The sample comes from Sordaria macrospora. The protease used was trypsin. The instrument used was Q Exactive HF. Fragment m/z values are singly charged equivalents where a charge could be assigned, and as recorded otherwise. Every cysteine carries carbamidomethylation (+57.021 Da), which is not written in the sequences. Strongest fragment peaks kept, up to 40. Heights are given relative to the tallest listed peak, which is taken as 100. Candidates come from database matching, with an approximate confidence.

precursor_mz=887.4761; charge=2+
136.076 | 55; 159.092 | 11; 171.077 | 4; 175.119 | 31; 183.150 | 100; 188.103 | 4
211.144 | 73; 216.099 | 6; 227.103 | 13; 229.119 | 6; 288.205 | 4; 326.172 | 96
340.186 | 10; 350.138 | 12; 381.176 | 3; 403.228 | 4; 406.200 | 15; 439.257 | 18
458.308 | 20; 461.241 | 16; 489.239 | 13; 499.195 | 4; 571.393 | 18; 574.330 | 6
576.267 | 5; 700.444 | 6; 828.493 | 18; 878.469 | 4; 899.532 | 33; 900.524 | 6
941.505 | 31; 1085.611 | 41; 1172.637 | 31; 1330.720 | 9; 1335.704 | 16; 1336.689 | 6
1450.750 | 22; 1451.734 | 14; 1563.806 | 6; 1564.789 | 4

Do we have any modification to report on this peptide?
The answer is no.

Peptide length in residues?
Length: 15 residues.

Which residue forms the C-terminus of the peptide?
The residue is arginine (R).

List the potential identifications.
IPIDYSWAQELGLIR (confident)

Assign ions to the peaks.
a2 at 183.15, internal PID at 326.17, b2 at 211.14, Y immonium at 136.08, y9 at 1085.61, y8 at 899.53, y10 at 1172.64, y1 at 175.12, y12 at 1450.75, y4 at 458.31, y5 at 571.39, y7 at 828.49, b4 at 439.26, y11 at 1335.70, W immonium at 159.09, y6 at 700.44, internal ID at 229.12, y13 at 1563.81, internal PIDYS at 576.27, parent-18^2 at 878.47, y2 at 288.21

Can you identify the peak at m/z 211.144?
The ion at m/z 211.144 is b2, corresponding to the first 2 residues (IP), charge 1+.